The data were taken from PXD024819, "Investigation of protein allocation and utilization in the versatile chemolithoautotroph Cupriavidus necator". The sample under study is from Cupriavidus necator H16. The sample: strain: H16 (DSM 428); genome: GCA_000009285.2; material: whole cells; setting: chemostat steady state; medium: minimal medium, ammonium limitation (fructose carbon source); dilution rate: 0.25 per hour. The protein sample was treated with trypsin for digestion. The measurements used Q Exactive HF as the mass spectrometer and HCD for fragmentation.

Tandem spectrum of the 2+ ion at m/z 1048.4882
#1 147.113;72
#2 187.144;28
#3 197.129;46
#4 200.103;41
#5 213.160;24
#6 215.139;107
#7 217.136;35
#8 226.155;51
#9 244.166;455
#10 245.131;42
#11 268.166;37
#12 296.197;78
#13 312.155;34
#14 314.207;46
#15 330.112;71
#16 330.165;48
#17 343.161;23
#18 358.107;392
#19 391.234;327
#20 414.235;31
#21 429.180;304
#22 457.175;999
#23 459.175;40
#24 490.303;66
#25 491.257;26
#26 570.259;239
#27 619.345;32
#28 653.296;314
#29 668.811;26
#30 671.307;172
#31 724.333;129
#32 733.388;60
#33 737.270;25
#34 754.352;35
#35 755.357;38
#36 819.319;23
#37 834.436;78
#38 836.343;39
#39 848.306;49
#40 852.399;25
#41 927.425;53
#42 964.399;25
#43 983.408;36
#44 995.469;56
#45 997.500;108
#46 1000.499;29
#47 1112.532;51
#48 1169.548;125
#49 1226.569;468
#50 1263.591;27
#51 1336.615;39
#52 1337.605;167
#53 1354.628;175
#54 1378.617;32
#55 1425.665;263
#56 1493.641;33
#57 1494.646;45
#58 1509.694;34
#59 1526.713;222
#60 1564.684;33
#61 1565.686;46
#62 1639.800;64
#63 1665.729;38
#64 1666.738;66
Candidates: {"C[+39.9949]DVVLTAQGGDYTNEVFPK": "70%"}
Labelled peaks:
#1 147.113;72 y1
#2 187.144;28 LT-CO internal
#3 197.129;46 LT-H2O internal
#4 200.103;41 AQ internal
#5 213.160;24 VL internal
#6 215.139;107 LT internal
#7 217.136;35 ?
#8 226.155;51 y2-H2O
#9 244.166;455 y2
#10 245.131;42 FP internal
#11 268.166;37 ?
#12 296.197;78 VLT-H2O internal
#13 312.155;34 ?
#14 314.207;46 VLT internal
#15 330.112;71 a3
#16 330.165;48 ?
#17 343.161;23 NEV internal
#18 358.107;392 b3
#19 391.234;327 y3
#20 414.235;31 LTAQ internal
#21 429.180;304 a4
#22 457.175;999 b4
#23 459.175;40 ?
#24 490.303;66 y4
#25 491.257;26 ?
#26 570.259;239 b5
#27 619.345;32 y5
#28 653.296;314 b6-H2O
#29 668.811;26 y12-H2O^2+
#30 671.307;172 b6
#31 724.333;129 b7-H2O
#32 733.388;60 y6
#33 737.270;25 ?
#34 754.352;35 ?
#35 755.357;38 ?
#36 819.319;23 ?
#37 834.436;78 y7
#38 836.343;39 ?
#39 848.306;49 ?
#40 852.399;25 b8-H2O
#41 927.425;53 b9
#42 964.399;25 ?
#43 983.408;36 ?
#44 995.469;56 ?
#45 997.500;108 y8
#46 1000.499;29 ?
#47 1112.532;51 y9
#48 1169.548;125 y10
#49 1226.569;468 y11
#50 1263.591;27 ?
#51 1336.615;39 y12-H2O
#52 1337.605;167 y12-NH3
#53 1354.628;175 y12
#54 1378.617;32 ?
#55 1425.665;263 y13
#56 1493.641;33 ?
#57 1494.646;45 ?
#58 1509.694;34 y14-NH3
#59 1526.713;222 y14
#60 1564.684;33 ?
#61 1565.686;46 ?
#62 1639.800;64 y15
#63 1665.729;38 ?
#64 1666.738;66 ?